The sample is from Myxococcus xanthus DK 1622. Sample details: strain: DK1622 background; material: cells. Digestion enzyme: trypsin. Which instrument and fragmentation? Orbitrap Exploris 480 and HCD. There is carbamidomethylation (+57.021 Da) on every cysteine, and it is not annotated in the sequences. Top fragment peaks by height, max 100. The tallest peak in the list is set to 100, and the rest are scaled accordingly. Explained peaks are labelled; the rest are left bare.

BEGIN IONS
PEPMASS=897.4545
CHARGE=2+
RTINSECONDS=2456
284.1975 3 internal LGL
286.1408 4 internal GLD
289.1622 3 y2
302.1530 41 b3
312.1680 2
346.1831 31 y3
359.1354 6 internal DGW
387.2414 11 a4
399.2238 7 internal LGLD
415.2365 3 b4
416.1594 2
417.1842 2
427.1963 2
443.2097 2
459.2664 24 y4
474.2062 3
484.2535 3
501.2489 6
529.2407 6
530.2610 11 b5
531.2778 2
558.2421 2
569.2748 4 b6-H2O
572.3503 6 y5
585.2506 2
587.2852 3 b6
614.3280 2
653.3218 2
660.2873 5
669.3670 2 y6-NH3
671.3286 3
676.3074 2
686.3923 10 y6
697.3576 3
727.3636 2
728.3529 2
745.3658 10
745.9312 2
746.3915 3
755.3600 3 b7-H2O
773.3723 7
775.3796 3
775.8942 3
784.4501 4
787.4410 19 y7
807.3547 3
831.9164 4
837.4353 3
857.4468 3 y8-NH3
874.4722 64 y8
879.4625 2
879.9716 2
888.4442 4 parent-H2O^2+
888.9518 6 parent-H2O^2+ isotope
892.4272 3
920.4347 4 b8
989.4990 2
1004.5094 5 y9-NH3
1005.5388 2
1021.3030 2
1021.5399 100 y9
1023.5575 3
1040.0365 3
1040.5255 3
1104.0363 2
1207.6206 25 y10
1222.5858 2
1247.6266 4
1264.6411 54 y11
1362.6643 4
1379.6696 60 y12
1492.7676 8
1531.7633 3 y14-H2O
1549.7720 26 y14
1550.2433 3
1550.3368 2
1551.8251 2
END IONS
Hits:
- MLGLDGWFSTNILGNR [99%]
Formula: C80H124N22O23S
Calculated monoisotopic mass: 1792.8930 Da
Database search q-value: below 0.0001
Taxon: Myxococcus xanthus
Neutral mass: 1792.894 Da